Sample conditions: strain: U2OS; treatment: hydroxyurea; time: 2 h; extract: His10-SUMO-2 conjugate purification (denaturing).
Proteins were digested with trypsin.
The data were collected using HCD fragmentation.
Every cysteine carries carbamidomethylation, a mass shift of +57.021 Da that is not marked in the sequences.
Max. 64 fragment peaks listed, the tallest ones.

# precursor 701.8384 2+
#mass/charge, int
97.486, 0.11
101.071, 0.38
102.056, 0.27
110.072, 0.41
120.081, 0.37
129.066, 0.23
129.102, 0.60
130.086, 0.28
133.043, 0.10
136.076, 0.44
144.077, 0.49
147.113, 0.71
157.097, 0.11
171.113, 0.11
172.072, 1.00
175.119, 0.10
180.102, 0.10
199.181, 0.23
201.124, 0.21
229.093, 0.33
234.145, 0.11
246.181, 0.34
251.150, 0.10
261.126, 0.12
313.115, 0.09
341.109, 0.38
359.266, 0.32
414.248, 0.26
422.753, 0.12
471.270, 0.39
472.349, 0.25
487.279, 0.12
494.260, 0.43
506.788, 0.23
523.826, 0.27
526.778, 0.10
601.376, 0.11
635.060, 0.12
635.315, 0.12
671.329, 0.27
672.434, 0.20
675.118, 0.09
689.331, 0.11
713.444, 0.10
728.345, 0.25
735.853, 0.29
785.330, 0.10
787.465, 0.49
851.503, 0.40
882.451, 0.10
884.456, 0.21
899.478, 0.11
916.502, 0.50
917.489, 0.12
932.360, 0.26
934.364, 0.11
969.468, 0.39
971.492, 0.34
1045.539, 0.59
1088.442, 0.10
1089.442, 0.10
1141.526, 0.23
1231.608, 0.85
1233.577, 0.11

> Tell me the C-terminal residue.
Lysine [K].

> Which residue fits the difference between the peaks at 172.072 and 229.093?
The step is 57.021; glycine (G) has residue mass 57.021 and matches it.

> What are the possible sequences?
[Carbamyl]-QGEEEDAEIIVK
Reliability: very high, 99%

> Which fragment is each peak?
mz,ion
172.072,b1
1231.608,y11
147.113,y1
129.102,y1-H2O
1045.539,y9
916.502,y8
787.465,y7
144.077,a1
341.109,b3-NH3
101.071,immonium Q
246.181,y2
229.093,b2
359.266,y3
130.086,y1-NH3
102.056,immonium E
472.349,y4
672.434,y6
899.478,y8-NH3